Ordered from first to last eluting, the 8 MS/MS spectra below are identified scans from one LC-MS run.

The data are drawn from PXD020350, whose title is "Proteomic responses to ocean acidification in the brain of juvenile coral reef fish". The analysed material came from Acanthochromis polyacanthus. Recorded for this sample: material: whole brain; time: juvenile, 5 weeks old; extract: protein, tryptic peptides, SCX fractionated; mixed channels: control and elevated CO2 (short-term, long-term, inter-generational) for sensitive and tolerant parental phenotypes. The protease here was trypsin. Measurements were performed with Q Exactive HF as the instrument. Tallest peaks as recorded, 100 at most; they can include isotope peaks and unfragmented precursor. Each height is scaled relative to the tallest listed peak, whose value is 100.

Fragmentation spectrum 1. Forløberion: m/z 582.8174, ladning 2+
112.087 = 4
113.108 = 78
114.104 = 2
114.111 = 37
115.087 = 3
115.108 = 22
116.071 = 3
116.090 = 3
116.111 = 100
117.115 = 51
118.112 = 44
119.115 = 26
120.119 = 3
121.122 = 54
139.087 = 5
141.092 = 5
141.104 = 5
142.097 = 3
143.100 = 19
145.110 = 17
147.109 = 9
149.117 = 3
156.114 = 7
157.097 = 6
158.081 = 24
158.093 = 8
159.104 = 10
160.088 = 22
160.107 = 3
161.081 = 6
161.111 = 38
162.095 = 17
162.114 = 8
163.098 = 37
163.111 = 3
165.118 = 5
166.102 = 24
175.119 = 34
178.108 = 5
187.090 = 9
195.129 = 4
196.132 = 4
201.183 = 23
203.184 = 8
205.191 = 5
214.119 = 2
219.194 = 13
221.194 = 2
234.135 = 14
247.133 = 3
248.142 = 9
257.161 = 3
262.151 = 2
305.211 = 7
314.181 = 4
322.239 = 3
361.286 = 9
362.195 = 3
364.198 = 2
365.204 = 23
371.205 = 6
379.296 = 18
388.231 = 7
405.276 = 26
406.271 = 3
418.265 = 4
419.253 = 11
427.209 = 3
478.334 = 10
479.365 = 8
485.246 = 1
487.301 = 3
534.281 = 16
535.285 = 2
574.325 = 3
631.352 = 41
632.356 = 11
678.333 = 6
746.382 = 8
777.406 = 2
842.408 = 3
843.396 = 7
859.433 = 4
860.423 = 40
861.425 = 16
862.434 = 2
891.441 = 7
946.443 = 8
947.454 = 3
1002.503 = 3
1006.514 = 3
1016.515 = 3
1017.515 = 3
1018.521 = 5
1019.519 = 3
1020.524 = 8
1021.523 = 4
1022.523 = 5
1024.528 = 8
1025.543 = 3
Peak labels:
  175.12 y1 +R
  388.23 y4 +GGV
  487.30 y5 +V
  574.33 y6 +S
  631.35 y7 +G
  746.38 y8 +D
  419.25 b1 +[iTRAQ8plex]-N
  534.28 b2 +D
  678.33 b4 +GS
  777.41 b5 +V
  891.44 b7 +GG
  158.09 y1-NH3
  257.16 y2-NH3
  314.18 y3-NH3
  371.21 y4-NH3
  214.12 int(VGG)
  112.09 imm(R-NH3)
  305.21 whole tag
  113.11 reporter
  114.10 reporter
  114.11 reporter
  115.11 reporter
  116.11 reporter
  117.12 reporter
  118.11 reporter
  119.12 reporter
  120.12 reporter
  121.12 reporter
  535.29 b2 isotope
  632.36 y7 isotope
Potential peptides:
* [iTRAQ8plex]-NDGSVGGVR (confidence 0.99)
Modified residues: an iTRAQ 8-plex tag on the N-terminus; Chemical formula: C40[13C]7H81N16[15N]O17; Cleavages seen: 7 of 8; Stretches of unproven order: none

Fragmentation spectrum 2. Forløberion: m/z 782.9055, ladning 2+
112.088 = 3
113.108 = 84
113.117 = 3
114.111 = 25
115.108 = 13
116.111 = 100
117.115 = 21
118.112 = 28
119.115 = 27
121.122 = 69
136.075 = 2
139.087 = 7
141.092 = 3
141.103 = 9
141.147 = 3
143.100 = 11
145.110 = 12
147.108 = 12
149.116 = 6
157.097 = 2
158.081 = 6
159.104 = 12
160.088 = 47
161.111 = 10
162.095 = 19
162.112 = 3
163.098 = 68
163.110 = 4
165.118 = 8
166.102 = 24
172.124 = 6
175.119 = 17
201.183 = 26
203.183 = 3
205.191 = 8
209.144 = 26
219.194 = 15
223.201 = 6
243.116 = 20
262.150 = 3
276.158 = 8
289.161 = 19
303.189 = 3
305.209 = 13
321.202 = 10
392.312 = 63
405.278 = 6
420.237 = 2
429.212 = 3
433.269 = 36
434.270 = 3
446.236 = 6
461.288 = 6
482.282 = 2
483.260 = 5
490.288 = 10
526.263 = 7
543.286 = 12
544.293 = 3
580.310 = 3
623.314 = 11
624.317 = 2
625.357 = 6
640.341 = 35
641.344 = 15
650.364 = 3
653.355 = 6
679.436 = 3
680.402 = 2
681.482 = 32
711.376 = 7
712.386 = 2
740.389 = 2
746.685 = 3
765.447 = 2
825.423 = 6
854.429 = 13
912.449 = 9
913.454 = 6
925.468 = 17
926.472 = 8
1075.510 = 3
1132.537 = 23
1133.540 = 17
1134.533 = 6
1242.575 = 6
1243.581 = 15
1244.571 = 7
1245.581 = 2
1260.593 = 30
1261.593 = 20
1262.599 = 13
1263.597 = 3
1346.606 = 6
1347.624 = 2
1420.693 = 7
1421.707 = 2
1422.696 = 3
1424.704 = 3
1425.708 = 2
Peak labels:
  175.12 y1 +R
  262.15 y2 +S
  446.24 y4 +PS
  543.29 y5 +P
  640.34 y6 +P
  711.38 y7 +A
  825.42 y8 +N
  912.45 y9 +S
  1075.51 y10 +Y
  1132.54 y11 +G
  433.27 b1 +[iTRAQ8plex]-Q
  490.29 b2 +G
  653.36 b3 +Y
  740.39 b4 +S
  854.43 b5 +N
  925.47 b6 +A
  429.21 y4-NH3
  526.26 y5-NH3
  623.31 y6-NH3
  405.28 a1
  625.36 a3
  112.09 imm(R-NH3)
  136.08 imm(Y)
  113.11 reporter
  113.12 reporter
  114.11 reporter
  115.11 reporter
  116.11 reporter
  117.12 reporter
  118.11 reporter
  119.12 reporter
  121.12 reporter
  434.27 b1 isotope
  544.29 y5 isotope
  624.32 y6-NH3 isotope
  641.34 y6 isotope
  712.39 y7 isotope
  913.45 y9 isotope
  926.47 b6 isotope
  1133.54 y11 isotope
  1134.53 y11 2nd isotope
Potential peptides:
* [iTRAQ8plex]-QGYSNAPPPSSR (confidence 0.99)
Modified residues: an iTRAQ 8-plex tag on the N-terminus; Chemical formula: C60[13C]7H105N20[15N]O22; Cleavages seen: 10 of 11; Stretches of unproven order: P9-S10

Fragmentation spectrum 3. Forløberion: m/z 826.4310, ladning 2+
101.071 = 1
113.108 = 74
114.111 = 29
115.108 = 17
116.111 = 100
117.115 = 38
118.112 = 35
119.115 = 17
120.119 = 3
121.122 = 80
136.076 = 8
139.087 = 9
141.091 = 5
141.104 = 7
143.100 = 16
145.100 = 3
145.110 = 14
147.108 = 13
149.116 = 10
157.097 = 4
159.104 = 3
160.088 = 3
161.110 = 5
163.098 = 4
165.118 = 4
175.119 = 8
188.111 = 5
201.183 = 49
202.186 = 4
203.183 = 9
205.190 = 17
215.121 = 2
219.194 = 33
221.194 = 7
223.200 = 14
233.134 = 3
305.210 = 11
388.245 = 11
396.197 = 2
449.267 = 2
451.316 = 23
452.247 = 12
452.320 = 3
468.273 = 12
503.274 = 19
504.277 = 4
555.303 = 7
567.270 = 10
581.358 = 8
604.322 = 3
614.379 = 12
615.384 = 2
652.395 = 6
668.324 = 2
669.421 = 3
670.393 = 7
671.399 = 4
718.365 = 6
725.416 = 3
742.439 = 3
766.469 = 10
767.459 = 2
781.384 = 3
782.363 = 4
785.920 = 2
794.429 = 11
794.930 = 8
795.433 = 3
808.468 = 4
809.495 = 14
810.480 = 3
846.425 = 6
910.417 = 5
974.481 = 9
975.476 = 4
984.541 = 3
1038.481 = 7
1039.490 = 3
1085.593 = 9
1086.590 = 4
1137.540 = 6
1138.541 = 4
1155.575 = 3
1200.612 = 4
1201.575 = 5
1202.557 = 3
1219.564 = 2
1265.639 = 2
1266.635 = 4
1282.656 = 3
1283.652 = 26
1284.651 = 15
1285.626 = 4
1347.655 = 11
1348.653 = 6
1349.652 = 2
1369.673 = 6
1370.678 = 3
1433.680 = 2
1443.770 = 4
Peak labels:
  451.32 y1 +K[iTRAQ8plex]
  614.38 y2 +Y
  742.44 y3 +Q
  984.54 y5 +NQ
  1085.59 y6 +T
  1200.61 y7 +D
  452.25 b1 +[iTRAQ8plex]-M[Oxidation]
  567.27 b2 +D
  668.32 b3 +T
  782.36 b4 +N
  910.42 b5 +Q
  1038.48 b6 +Q
  725.42 y3-NH3
  503.27 b2-CH4SO
  604.32 b3-CH4SO
  718.37 b4-CH4SO
  846.43 b5-CH4SO
  974.48 b6-CH4SO
  1137.54 b7-CH4SO
  794.43 prec-CH4SO 2+
  101.07 imm(Q)
  136.08 imm(Y)
  305.21 whole tag
  113.11 reporter
  114.11 reporter
  115.11 reporter
  116.11 reporter
  117.12 reporter
  118.11 reporter
  119.12 reporter
  120.12 reporter
  121.12 reporter
  452.32 y1 isotope
  504.28 b2-CH4SO isotope
  615.38 y2 isotope
  794.93 prec-CH4SO 2+ isotope
  795.43 prec-CH4SO 2+ 2nd isotope
  975.48 b6-CH4SO isotope
  1039.49 b6 isotope
  1086.59 y6 isotope
  1138.54 b7-CH4SO isotope
Potential peptides:
* [iTRAQ8plex]-M[Oxidation]DTNQQYK[iTRAQ8plex] (confidence 0.99)
Modified residues: an iTRAQ 8-plex tag on the N-terminus, oxidation on M1 and an iTRAQ 8-plex tag on K8; Chemical formula: C56[13C]14H114N18[15N]2O23S; Cleavages seen: 7 of 7; Stretches of unproven order: none

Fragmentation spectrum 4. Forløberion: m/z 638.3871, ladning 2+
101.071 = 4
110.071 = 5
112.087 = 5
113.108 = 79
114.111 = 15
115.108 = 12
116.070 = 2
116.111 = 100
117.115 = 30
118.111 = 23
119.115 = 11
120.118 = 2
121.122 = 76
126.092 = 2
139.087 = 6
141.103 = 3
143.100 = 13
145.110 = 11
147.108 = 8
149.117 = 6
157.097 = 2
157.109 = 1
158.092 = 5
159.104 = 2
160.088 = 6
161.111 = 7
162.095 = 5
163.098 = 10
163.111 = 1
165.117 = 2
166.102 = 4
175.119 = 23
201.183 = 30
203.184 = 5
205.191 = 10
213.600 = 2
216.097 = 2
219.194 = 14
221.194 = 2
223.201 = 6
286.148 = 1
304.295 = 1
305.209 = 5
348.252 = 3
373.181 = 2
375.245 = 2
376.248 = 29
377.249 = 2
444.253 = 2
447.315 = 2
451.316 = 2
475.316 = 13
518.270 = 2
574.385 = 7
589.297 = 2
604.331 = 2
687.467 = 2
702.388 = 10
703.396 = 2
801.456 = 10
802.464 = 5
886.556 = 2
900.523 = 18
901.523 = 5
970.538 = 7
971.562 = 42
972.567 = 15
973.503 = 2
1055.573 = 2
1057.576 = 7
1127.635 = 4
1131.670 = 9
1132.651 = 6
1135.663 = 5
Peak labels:
  175.12 y1 +R
  518.27 y4 +QSQ
  589.30 y5 +A
  702.39 y6 +L
  801.46 y7 +V
  900.52 y8 +V
  376.25 b1 +[iTRAQ8plex]-A
  475.32 b2 +V
  574.39 b3 +V
  687.47 b4 +L
  886.56 b6 +AQ
  157.11 y1-H2O
  158.09 y1-NH3
  286.15 y2-NH3
  373.18 y3-NH3
  348.25 a1
  447.32 a2
  101.07 imm(Q)
  112.09 imm(R-NH3)
  305.21 whole tag
  113.11 reporter
  114.11 reporter
  115.11 reporter
  116.11 reporter
  117.12 reporter
  118.11 reporter
  119.12 reporter
  120.12 reporter
  121.12 reporter
  377.25 b1 isotope
  703.40 y6 isotope
  802.46 y7 isotope
  901.52 y8 isotope
Potential peptides:
* [iTRAQ8plex]-AVVLAQSQR (confidence 0.99)
Modified residues: an iTRAQ 8-plex tag on the N-terminus; Chemical formula: C48[13C]7H98N17[15N]O16; Cleavages seen: 7 of 8; Stretches of unproven order: S7-Q8

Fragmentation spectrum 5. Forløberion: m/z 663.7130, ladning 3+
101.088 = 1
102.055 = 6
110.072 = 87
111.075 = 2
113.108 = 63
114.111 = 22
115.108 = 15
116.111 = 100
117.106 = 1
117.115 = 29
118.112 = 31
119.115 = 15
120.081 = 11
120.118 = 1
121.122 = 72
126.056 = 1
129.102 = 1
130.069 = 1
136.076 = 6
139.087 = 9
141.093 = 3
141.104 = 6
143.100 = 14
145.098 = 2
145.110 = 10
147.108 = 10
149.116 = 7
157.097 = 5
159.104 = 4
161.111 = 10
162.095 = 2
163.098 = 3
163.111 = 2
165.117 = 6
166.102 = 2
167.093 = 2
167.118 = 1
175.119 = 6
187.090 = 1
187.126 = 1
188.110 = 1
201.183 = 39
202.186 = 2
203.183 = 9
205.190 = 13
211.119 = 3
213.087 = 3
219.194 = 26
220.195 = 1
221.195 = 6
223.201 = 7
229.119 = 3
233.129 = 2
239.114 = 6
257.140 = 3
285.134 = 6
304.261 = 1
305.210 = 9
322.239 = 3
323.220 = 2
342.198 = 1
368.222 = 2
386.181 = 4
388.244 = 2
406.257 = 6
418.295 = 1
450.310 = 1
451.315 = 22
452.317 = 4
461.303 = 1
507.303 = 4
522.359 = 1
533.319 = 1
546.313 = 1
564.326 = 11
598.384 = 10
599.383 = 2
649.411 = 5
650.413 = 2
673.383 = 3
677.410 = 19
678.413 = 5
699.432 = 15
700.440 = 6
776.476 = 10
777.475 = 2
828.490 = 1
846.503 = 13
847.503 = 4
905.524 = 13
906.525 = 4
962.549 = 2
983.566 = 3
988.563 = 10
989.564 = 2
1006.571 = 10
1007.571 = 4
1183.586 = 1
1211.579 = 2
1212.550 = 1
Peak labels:
  451.32 y1 +K[iTRAQ8plex]
  598.38 y2 +F
  699.43 y3 +T
  846.50 y4 +F
  983.57 y5 +H
  406.26 b1 +[iTRAQ8plex]-T
  507.30 b2 +T
  564.33 b3 +G
  677.41 b4 +I
  776.48 b5 +V
  905.52 b6 +E
  1006.57 b7 +T
  828.49 y4-H2O
  546.31 b3-H2O
  988.56 b7-H2O
  649.41 a4
  211.12 int(TH-CO)
  229.12 int(VE)
  239.11 int(TH)
  257.14 int(HF-CO)
  285.13 int(HF)
  386.18 int(THF)
  102.06 imm(E)
  110.07 imm(H)
  305.21 whole tag
  113.11 reporter
  114.11 reporter
  115.11 reporter
  116.11 reporter
  117.11 reporter
  117.12 reporter
  118.11 reporter
  119.12 reporter
  120.12 reporter
  121.12 reporter
  111.08 imm(H) isotope
  452.32 y1 isotope
  599.38 y2 isotope
  650.41 a4 isotope
  678.41 b4 isotope
  700.44 y3 isotope
  777.48 b5 isotope
  847.50 y4 isotope
  906.53 b6 isotope
  989.56 b7-H2O isotope
  1007.57 b7 isotope
Potential peptides:
* [iTRAQ8plex]-TTGIVETHFTFK[iTRAQ8plex] (confidence 0.99)
Modified residues: an iTRAQ 8-plex tag on the N-terminus and an iTRAQ 8-plex tag on K12; Chemical formula: C78[13C]14H145N21[15N]2O25; Cleavages seen: 11 of 11; Stretches of unproven order: none

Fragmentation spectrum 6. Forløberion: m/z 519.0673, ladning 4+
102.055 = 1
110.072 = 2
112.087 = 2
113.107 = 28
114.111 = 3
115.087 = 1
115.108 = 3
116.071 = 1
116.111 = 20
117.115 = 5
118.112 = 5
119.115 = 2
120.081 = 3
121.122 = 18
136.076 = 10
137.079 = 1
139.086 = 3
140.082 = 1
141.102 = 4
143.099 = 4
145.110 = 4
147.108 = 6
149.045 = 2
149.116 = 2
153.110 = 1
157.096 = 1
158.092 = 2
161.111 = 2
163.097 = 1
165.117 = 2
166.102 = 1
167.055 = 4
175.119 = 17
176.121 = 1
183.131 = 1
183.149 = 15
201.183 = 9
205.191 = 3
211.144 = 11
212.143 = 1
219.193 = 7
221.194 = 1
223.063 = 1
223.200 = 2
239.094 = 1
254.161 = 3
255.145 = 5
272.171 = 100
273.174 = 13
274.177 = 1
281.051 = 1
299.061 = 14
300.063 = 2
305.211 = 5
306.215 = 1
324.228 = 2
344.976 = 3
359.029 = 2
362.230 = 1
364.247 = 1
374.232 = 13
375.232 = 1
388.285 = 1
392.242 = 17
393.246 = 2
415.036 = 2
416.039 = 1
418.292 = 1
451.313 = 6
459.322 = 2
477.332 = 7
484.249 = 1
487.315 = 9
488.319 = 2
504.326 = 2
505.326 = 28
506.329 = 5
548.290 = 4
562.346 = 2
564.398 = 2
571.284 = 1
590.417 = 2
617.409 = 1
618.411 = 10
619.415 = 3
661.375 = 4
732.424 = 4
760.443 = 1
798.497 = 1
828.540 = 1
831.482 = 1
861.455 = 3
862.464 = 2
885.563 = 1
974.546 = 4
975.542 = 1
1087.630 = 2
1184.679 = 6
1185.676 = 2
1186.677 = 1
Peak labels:
  175.12 y1 +R
  272.17 y2 +P
  484.25 y4 +PD
  571.28 y5 +S
  392.24 b1 +[iTRAQ8plex]-S
  505.33 b2 +L
  618.41 b3 +I
  828.54 b5 +PL
  158.09 y1-NH3
  254.16 y2-H2O
  255.15 y2-NH3
  487.32 b2-H2O
  364.25 a1
  477.33 a2
  590.42 a3
  183.15 int(IP-CO)
  211.14 int(IP)
  324.23 int(LIP)
  562.35 int(EK[iTRAQ8plex])
  885.56 int(PLLEK[iTRAQ8plex])
  102.06 imm(E)
  112.09 imm(R-NH3)
  305.21 whole tag
  113.11 reporter
  114.11 reporter
  115.11 reporter
  116.11 reporter
  117.12 reporter
  118.11 reporter
  119.12 reporter
  121.12 reporter
  176.12 y1 isotope
  273.17 y2 isotope
  274.18 y2 2nd isotope
  306.22 whole tag isotope
  393.25 b1 isotope
  488.32 b2-H2O isotope
  506.33 b2 isotope
  619.42 b3 isotope
Potential peptides:
* [iTRAQ8plex]-SLIPLLEK[iTRAQ8plex]SPDPR (confidence 0.90)
Modified residues: an iTRAQ 8-plex tag on the N-terminus and an iTRAQ 8-plex tag on K8; Chemical formula: C80[13C]14H161N23[15N]2O26; Cleavages seen: 8 of 12; Stretches of unproven order: P4-L5, L6-K8, P10-D11

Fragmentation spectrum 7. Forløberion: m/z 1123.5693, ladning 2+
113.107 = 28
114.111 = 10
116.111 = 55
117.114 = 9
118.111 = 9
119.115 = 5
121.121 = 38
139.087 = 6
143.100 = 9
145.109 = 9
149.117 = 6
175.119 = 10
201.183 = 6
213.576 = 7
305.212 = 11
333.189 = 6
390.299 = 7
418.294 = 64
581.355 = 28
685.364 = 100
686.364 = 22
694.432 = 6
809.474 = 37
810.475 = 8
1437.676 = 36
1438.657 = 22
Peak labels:
  175.12 y1 +R
  685.36 y6
  1437.68 y12
  418.29 b1 +[iTRAQ8plex]-I
  581.36 b2 +Y
  694.43 b3 +I
  809.47 b4 +D
  390.30 a1
  305.21 whole tag
  113.11 reporter
  114.11 reporter
  116.11 reporter
  117.11 reporter
  118.11 reporter
  119.12 reporter
  121.12 reporter
  686.36 y6 isotope
  810.48 b4 isotope
Potential peptides:
* [iTRAQ8plex]-IYIDPFTYEDPNEAVR (confidence 0.90)
Modified residues: an iTRAQ 8-plex tag on the N-terminus; Chemical formula: C96[13C]7H152N23[15N]O32; Cleavages seen: 6 of 15; Stretches of unproven order: P5-D10, P11-V15

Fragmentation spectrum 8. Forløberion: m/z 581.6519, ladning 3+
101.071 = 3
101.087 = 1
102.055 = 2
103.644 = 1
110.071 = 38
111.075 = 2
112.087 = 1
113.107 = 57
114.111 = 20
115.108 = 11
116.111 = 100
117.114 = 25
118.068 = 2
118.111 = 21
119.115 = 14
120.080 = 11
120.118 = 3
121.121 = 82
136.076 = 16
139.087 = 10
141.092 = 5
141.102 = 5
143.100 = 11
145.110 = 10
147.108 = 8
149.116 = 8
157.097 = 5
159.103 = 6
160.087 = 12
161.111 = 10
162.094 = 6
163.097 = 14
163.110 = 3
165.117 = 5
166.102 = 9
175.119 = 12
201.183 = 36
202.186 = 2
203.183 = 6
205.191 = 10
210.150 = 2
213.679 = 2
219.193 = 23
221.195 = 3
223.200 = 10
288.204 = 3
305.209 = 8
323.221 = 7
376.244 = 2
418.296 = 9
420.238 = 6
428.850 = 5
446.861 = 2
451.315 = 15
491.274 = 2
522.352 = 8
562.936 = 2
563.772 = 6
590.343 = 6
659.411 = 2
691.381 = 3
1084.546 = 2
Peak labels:
  451.32 y1 +K[iTRAQ8plex]
  522.35 y2 +A
  659.41 y3 +H
  420.24 b1 +[iTRAQ8plex]-D
  491.27 b2 +A
  590.34 b3 +V
  1084.55 b7
  102.06 imm(E)
  110.07 imm(H)
  136.08 imm(Y)
  305.21 whole tag
  113.11 reporter
  114.11 reporter
  115.11 reporter
  116.11 reporter
  117.11 reporter
  118.11 reporter
  119.12 reporter
  120.12 reporter
  121.12 reporter
  111.08 imm(H) isotope
Potential peptides:
* [iTRAQ8plex]-DAVTYTEHAK[iTRAQ8plex] (confidence 0.90)
Modified residues: an iTRAQ 8-plex tag on the N-terminus and an iTRAQ 8-plex tag on K10; Chemical formula: C63[13C]14H123N19[15N]2O24; Cleavages seen: 6 of 9; Stretches of unproven order: T4-E7